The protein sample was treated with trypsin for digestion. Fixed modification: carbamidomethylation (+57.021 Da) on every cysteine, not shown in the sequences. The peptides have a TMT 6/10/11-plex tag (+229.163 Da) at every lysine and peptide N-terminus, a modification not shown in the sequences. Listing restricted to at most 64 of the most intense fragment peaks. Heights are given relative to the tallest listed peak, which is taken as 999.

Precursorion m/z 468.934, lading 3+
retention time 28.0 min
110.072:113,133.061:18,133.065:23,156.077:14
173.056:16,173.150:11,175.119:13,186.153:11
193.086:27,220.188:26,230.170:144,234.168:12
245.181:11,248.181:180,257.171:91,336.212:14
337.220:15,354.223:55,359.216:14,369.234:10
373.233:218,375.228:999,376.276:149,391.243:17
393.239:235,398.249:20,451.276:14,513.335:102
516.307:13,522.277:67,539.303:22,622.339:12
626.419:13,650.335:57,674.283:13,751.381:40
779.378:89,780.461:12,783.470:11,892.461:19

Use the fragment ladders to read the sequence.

Precursor neutral mass is 1403.780 Da (m/z 468.934, charge state 3+).

From a start of water plus a proton (19.018), the y ions read from the C-terminal end:
y1 376.276: +357.258 = K(+229.16)
y2 513.335: +137.059 = H
y3 626.419: +113.084 = L/I
Last y ion to whole peptide (MH+): 778.37 = a gap that this step does not resolve

b series, reading in from the N-terminus, initial value a proton (1.007):
b2 522.277: +521.270 = perhaps E + Y, after taking off the terminal +229.16 (order unknown)
b3 650.335: +128.058 = Q
b4 779.378: +129.043 = E
b5 892.461: +113.083 = L/I
MH+ minus water minus the last b ion: 494.32 = perhaps H + K(+229.16) (order unknown)

Together the steps give [gap 521.270]QELHK, with each open stretch written as its mass. L is written for L/I.

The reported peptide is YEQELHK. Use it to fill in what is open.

[+229.1629]-YE weighs 521.269, for the gap of 521.270.
Its calculated mass is 1403.781 Da, and the precursor gives 1403.780.

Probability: 99%
Matched peaks:
| m/z | ion |
|---|---|
| 376.276 | y1 |
| 230.170 | tag ion |
| 110.072 | imm H |
| 513.335 | y2 |
| 257.171 | y2^2 |
| 779.378 | b4 |
| 522.277 | b2 |
| 650.335 | b3 |
| 751.381 | a4 |
| 892.461 | b5 |
| 626.419 | y3 |
| 622.339 | a3 |